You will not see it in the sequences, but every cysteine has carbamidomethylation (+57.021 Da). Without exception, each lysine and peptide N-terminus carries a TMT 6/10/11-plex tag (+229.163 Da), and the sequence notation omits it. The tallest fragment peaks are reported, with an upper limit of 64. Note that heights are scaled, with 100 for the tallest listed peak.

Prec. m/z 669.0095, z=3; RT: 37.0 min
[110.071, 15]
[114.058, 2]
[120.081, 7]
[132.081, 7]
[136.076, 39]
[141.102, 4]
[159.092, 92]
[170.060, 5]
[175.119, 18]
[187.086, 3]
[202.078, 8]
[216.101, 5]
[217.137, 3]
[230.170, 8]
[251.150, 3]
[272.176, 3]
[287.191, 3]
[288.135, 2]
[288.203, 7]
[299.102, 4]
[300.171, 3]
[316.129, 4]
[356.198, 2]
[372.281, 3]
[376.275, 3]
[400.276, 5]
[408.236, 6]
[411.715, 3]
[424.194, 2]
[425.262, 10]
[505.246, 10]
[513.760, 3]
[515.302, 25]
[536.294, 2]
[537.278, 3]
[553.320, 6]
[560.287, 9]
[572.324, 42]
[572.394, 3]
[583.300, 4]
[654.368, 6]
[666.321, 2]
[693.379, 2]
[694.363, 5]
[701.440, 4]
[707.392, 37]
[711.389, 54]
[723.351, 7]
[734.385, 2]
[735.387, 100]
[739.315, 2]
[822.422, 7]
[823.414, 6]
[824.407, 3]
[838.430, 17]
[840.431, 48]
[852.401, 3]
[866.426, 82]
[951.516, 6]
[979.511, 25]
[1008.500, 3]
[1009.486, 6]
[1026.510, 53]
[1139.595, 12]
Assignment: GIDGYMIWEGTQHLR - 40% or GIDGYMIWEGTQHIR - 40% or GVEGYMIWEGTQHLR - 20%
Neutral mass: 2004.007 Da
Annotation (top candidate):
mz,ion
110.071,immonium H
136.076,immonium Y
159.092,immonium W
175.119,y1
230.170,intact tag
251.150,int HL
272.176,int IW-CO
287.191,b1
288.135,int WE-CO
288.203,y2
300.171,int IW
316.129,int WE
356.198,y6²⁺
372.281,a2
400.276,b2
408.236,y3-NH3
411.715,y7-H2O²⁺
424.194,int GTQH
425.262,y3
505.246,y8-NH3²⁺
513.760,y8²⁺
515.302,b3
536.294,y4-NH3
553.320,y4
572.324,b4
654.368,y5
693.379,y6-H2O
694.363,y6-NH3
707.392,a5
711.389,y6
735.387,b5
822.422,y7-H2O
838.430,a6
840.431,y7
866.426,b6
951.516,a7
979.511,b7
1008.500,y8-H2O
1009.486,y8-NH3
1026.510,y8
1139.595,y9

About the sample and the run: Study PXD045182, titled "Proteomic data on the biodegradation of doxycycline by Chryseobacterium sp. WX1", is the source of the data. Species: Chryseobacterium sp. P567. Sample conditions: strain: WX1; material: cells; time: 24 h; medium: doxycycline degradation medium. Enzyme used for proteolysis: trypsin. Precursors were fragmented using HCD; instrument: Orbitrap Exploris 480.